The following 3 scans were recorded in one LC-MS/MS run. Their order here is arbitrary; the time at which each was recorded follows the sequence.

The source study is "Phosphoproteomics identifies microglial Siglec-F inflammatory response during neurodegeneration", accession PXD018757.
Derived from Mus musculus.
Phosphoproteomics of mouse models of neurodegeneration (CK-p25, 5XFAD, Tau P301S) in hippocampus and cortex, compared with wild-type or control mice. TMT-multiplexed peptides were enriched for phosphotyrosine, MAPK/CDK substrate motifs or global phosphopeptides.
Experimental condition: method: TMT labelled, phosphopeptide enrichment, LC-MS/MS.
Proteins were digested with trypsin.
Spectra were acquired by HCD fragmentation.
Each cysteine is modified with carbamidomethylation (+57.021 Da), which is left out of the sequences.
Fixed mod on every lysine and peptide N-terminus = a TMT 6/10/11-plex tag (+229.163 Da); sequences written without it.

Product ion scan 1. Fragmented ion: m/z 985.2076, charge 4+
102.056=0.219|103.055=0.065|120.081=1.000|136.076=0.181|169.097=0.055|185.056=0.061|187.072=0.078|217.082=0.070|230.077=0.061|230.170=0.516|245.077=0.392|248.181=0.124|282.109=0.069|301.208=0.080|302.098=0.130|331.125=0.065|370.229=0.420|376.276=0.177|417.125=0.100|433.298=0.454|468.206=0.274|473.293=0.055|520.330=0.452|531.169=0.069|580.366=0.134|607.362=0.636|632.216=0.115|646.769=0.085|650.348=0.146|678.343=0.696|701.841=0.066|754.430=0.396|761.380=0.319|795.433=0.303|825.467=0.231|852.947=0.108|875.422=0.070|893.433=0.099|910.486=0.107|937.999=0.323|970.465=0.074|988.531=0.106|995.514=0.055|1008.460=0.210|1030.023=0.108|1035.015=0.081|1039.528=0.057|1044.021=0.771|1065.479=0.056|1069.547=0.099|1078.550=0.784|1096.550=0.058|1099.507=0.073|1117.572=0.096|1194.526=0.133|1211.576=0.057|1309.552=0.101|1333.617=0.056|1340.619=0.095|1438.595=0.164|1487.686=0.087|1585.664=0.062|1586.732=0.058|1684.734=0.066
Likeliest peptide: AS(+79.97)PITNDGEDEFVPS(+79.97)DGLDKDEYAFSSGK (99%)
Peak identities: immonium F (120.081); y16-H3PO4^2+ (1078.550); b4 (678.343); y4 (607.362); cleaved tag (230.170); y2 (433.298); y3 (520.330); b2-H3PO4 (370.229); y5 (754.430); ED internal (245.077); y13^2+ (937.999); b5-H2O (761.380); y10^2+ (795.433); b2 (468.206); y6 (825.467); immonium E (102.056); b7 (1008.460); immonium Y (136.076); y1 (376.276); b11 (1438.595); a4 (650.348); b4-H3PO4 (580.366); b9 (1194.526); DGE internal (302.098); y15-H3PO4^2+ (1030.023); y11^2+ (852.947); b7-H3PO4 (910.486); y7 (988.531); b10 (1309.552); DGED internal (417.125); b6 (893.433); y8 (1117.572); b11-H3PO4 (1340.619); b12-H3PO4 (1487.686); b1 (301.208); GE internal (187.072); ED-CO internal (217.082); b6-H2O (875.422); b13 (1684.734); TND internal (331.125); b12 (1585.664); ND internal (230.077); b9-H3PO4 (1096.550); b10-H3PO4 (1211.576); b8 (1065.479); y14^2+ (995.514); DK internal (473.293)
RT (min): 62.8

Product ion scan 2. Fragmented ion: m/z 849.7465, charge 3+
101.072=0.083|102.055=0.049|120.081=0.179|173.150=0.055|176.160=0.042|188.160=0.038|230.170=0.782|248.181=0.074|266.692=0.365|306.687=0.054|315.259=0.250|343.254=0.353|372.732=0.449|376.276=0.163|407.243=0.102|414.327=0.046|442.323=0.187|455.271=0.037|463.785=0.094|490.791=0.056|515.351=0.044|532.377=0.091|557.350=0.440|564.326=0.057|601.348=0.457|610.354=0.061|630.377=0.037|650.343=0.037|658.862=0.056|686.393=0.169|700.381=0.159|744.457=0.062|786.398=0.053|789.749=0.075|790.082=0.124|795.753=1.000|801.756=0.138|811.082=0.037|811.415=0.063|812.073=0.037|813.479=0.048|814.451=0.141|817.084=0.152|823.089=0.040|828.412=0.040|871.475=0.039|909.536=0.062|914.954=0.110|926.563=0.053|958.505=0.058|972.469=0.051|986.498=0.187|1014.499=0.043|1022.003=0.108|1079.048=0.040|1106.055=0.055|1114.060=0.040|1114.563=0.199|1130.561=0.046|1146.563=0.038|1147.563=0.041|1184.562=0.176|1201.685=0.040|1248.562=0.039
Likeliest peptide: IVDEQGDM(+15.99)DFQIS(+79.97)PDRK (99%)
Peak identities: cleaved tag (230.170); y8-H3PO4^2+ (601.348); y4^2+ (372.732); b3 (557.350); y2^2+ (266.692); b1 (343.254); a1 (315.259); b2 (442.323); b7 (986.498); immonium F (120.081); b9-CH4SO (1184.562); b4 (686.393); y1 (376.276); parent-H3PO4^3+ (817.084); b5 (814.451); y5-H3PO4^2+ (407.243); y6-H3PO4^2+ (463.785); y2 (532.377); immonium Q (101.072); y4 (744.457); a7 (958.505); y9-H3PO4^2+ (658.862); y6-H3PO4 (926.563); immonium E (102.055); y5-H3PO4 (813.479); a2 (414.327); y2-NH3 (515.351); y8-H3PO4 (1201.685); parent-CH4SO^3+ (828.412); b6 (871.475); b9 (1248.562); y8^2+ (650.343); y3-NH3 (630.377)
RT (min): 28.3

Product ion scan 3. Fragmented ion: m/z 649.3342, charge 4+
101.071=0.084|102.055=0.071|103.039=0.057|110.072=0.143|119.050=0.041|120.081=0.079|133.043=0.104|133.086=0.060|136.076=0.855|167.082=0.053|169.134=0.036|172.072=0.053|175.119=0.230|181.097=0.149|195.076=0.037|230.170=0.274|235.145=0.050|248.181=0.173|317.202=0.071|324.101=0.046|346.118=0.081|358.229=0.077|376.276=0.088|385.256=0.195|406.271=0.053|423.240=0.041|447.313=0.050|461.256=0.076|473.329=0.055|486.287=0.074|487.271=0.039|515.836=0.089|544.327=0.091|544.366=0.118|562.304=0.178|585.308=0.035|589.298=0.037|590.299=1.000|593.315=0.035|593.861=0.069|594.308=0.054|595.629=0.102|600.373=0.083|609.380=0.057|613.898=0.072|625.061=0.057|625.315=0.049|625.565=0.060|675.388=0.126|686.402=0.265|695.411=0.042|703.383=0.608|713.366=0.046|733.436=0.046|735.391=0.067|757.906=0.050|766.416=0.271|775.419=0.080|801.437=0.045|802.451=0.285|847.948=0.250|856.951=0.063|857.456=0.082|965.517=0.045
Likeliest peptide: SSGEIVYCGQVFEKS(+79.97)PLR (99%)
Peak identities: b4 (590.299); immonium Y (136.076); b5 (703.383); b6 (802.451); cleaved tag (230.170); y11-H3PO4^2+ (766.416); y10-H3PO4^2+ (686.402); y12-H3PO4^2+ (847.948); y1 (175.119); y3 (385.256); a4 (562.304); a5 (675.388); immonium C(cam) (133.043); y7-H3PO4^2+ (544.327); immonium Q (101.071); CGQ internal (346.118); immonium F (120.081); b3 (461.256); immonium E (102.055); b1 (317.202); y8-H3PO4^2+ (593.861); y10^2+ (735.391); y5-H3PO4^2+ (406.271); YC internal (324.101); b7 (965.517); y7^2+ (593.315)
RT (min): 39.3